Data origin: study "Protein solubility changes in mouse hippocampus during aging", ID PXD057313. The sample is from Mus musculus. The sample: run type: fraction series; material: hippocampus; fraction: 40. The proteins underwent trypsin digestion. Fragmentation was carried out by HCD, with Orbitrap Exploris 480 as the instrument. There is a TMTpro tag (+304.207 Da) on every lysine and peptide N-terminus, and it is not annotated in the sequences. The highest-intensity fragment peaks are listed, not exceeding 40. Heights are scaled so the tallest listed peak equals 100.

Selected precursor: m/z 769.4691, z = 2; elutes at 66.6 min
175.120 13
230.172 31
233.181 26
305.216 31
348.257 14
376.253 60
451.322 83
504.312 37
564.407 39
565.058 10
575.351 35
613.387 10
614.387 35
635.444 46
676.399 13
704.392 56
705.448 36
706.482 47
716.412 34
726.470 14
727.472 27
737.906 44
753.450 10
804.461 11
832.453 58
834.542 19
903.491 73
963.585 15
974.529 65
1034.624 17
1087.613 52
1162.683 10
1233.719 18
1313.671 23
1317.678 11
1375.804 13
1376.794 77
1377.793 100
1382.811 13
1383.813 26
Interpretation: AQAEQAALK (confidence 99%)
Modifications: only the fixed ones | Molecular formula: C55[13C]14H118N14[15N]4O20 | Monoisotopic mass: 1536.9121 Da | Error: +7.5 ppm | Bonds covered: 8 of 8 | Precursor neutral mass: 1536.924 Da
Fragment annotation: 451.322 = y1, 564.407 = y2, 635.444 = y3, 706.482 = y4, 834.542 = y5, 963.585 = y6, 1034.624 = y7, 1162.683 = y8, 376.253 = b1, 504.312 = b2, 575.351 = b3, 704.392 = b4, 832.453 = b5, 903.491 = b6, 974.529 = b7, 1087.613 = b8, 348.257 = a1, 676.399 = a4, 804.461 = a5, 305.216 = tag ion